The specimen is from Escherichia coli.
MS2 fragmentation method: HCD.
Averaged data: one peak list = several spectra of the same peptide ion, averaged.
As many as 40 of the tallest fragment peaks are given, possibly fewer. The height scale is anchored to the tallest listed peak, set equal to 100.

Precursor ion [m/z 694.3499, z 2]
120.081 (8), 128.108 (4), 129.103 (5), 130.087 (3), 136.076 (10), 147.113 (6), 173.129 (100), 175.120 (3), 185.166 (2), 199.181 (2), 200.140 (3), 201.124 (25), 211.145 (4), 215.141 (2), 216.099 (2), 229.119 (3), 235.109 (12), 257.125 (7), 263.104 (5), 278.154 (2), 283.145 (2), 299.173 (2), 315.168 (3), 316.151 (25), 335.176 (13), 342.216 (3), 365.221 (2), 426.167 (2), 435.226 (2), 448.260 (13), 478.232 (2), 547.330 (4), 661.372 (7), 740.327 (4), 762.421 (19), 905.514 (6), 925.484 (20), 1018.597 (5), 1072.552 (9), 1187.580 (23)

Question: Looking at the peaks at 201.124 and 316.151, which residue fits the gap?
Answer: It works out to 115.027, which fits aspartate (D) (residue mass 115.027).

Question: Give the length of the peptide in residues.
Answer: It contains 12 residues.

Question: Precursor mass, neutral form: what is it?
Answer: 1386.685 Da, i.e. (m/z − 1.00728) × 2.

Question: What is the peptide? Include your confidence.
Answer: SIDFYTNVLGMK
Est. probability: 99%

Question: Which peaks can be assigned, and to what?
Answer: 147.11: y1; 278.15: y2; 335.18: y3; 448.26: y4; 547.33: y5; 661.37: y6; 762.42: y7; 925.48: y8; 1072.55: y9; 1187.58: y10; 201.12: b2; 316.15: b3; 129.10: y1-H2O; 130.09: y1-NH3; 173.13: a2; 216.10: int(TN); 229.12: int(ID); 235.11: int(DF-CO); 263.10: int(DF); 315.17: int(TNV); 426.17: int(DFY); 478.23: int(YTNV); 120.08: imm(F); 136.08: imm(Y)

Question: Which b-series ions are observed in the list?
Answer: b2 and b3.